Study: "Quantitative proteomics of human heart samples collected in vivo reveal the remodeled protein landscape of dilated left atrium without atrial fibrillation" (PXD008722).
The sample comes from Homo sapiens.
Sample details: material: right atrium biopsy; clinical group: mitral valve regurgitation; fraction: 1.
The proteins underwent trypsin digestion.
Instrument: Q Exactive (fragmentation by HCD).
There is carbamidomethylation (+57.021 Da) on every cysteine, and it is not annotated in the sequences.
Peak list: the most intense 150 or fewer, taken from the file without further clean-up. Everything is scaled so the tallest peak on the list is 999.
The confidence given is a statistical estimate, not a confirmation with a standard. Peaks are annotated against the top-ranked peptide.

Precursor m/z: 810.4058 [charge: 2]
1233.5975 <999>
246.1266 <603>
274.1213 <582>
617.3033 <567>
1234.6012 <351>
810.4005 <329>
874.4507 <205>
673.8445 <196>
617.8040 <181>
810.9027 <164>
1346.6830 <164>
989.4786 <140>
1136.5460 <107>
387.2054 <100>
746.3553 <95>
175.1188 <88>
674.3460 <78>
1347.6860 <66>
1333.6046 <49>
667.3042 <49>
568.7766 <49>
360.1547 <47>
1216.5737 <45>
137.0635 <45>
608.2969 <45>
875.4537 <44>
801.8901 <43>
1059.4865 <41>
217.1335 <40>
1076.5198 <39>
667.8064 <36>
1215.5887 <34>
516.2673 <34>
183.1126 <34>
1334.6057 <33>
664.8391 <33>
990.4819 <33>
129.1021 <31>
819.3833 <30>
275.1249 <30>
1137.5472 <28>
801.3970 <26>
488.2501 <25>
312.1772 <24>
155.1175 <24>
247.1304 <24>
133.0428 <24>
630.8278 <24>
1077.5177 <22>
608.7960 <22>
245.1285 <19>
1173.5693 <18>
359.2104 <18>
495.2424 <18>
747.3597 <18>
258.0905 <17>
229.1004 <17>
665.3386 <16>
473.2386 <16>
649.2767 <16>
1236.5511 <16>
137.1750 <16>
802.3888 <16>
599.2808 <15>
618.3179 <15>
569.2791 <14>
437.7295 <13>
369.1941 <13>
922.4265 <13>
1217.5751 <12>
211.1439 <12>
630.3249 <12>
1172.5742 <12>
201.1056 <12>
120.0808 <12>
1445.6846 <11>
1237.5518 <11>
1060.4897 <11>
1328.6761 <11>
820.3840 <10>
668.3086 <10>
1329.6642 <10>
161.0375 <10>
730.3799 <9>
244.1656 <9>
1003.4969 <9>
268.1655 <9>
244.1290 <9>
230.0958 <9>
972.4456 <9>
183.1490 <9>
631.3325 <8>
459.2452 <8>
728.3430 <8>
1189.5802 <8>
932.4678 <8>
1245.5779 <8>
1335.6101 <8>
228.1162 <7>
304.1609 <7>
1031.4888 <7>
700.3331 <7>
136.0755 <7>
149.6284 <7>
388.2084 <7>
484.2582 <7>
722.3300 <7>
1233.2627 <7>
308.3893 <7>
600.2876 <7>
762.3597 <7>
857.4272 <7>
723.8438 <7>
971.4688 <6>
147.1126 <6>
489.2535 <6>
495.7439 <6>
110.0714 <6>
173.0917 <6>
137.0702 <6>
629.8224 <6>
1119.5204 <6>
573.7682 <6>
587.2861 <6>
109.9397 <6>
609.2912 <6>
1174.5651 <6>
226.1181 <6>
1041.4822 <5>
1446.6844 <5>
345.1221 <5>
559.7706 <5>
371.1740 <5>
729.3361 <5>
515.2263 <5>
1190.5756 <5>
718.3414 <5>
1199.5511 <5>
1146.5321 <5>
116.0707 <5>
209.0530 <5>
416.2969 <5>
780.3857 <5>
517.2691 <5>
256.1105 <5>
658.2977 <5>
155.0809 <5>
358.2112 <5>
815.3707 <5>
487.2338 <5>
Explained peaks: 175.1188 y1+ +R, 312.1772 y2+ +H, 459.2452 y3+ +F, 516.2673 y4+ +G, 989.4786 y8+, 495.2424 y8++, 1136.5460 y9+ +F, 568.7766 y9++, 1233.5975 y10+ +P, 1346.6830 y11+ +L, 673.8445 y11++, 730.3799 y12++ +I, 274.1213 b2+ +CI, 387.2054 b3+ +L, 484.2582 b4+ +P, 746.3553 b6+ +FD, 874.4507 b7+ +K, 437.7295 b7++, 1003.4969 b8+ +E, 1445.6846 b12+, 729.3361 y6-NH3+, 971.4688 y8-H2O+, 972.4456 y8-NH3+, 1119.5204 y9-NH3+, 559.7706 y9-H2O++, 1215.5887 y10-H2O+, 1216.5737 y10-NH3+, 608.2969 y10-H2O++, 1328.6761 y11-H2O+, 664.8391 y11-H2O++, 256.1105 b2-H2O+, 369.1941 b3-H2O+, 728.3430 b6-H2O+, 857.4272 b7-NH3+, 133.0428 a1+, 246.1266 a2+, 359.2104 a3+, 801.3970 parent-H2O++, 801.8901 parent-NH3++, 810.4005 parent++, 183.1490 int(LP-CO), 211.1439 int(LP), 217.1335 int(PF-CO), 244.1290 int(DK), 245.1285 int(PF), 358.2112 int(LPF), 360.1547 int(PFD), 473.2386 int(LPFD), 488.2501 int(PFDK), 718.3414 int(PFDKET), 110.0714 imm. H, 120.0808 imm. F, 247.1304 a2+ M+1, 275.1249 b2+ M+1, 388.2084 b3+ M+1, 489.2535 int(PFDK) M+1, 495.7439 y8++ M+1, 517.2691 y4+ M+1, 569.2791 y9++ M+1, 608.7960 y10-H2O++ M+1, 665.3386 y11-H2O++ M+1, 674.3460 y11++ M+1, 747.3597 b6+ M+1, 802.3888 parent-NH3++ M+1, 810.9027 parent++ M+1, 875.4537 b7+ M+1, 990.4819 y8+ M+1, 1137.5472 y9+ M+1, 1217.5751 y10-NH3+ M+1, 1234.6012 y10+ M+1, 1347.6860 y11+ M+1, 1446.6844 b12+ M+1
Match: CILPFDKETGFHR
Assignment confidence: fairly high, 95%
Mass error: +2.7 ppm | Share of listed intensity explained: 75% | Protein: SRA stem-loop-interacting RNA-binding protein, mitochondrial (SLIRP, Q9GZT3) | Protein positions: 48-60 | Observed mass: 1618.797 Da | Order not shown by the fragments: none